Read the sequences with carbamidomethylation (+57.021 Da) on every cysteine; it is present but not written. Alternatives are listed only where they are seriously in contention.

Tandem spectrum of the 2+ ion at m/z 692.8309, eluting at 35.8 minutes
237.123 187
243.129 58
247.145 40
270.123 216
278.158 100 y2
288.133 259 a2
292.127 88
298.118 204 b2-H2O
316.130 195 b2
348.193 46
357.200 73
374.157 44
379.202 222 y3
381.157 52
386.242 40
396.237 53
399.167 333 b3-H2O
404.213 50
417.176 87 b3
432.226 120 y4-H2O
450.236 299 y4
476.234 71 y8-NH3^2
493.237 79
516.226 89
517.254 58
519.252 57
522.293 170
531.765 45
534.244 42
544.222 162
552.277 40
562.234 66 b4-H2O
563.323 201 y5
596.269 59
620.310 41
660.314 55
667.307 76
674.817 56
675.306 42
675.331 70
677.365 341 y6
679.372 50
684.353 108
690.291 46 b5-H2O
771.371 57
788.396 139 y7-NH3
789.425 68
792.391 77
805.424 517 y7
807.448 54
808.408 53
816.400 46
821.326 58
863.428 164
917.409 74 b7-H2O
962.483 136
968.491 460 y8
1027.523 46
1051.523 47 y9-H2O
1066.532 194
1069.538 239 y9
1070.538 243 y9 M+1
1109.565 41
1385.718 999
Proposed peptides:
  EWTYQNIATMK - 0.99
Molecular formula: C62H93N15O19S | Theoretical neutral mass: 1383.6493 Da | Precursor mass error: -1.5 ppm | Share of listed intensity explained: 50% | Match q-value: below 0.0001 | Protein match: Leucine--tRNA ligase (leuS, Q57B80) | Protein positions: 100-110 | Observed mass: 1383.647 Da | Order not shown by the fragments: E1-W2, M10-K11

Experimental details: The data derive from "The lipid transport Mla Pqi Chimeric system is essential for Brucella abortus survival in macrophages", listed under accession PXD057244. The sample was sourced from Brucella abortus. Conditions of this sample: material: cell lysate; extract: Strep-tag affinity pull-down of MpcA (MagStrep XT beads). Digestion protease: trypsin. Instrument | timsTOF Pro.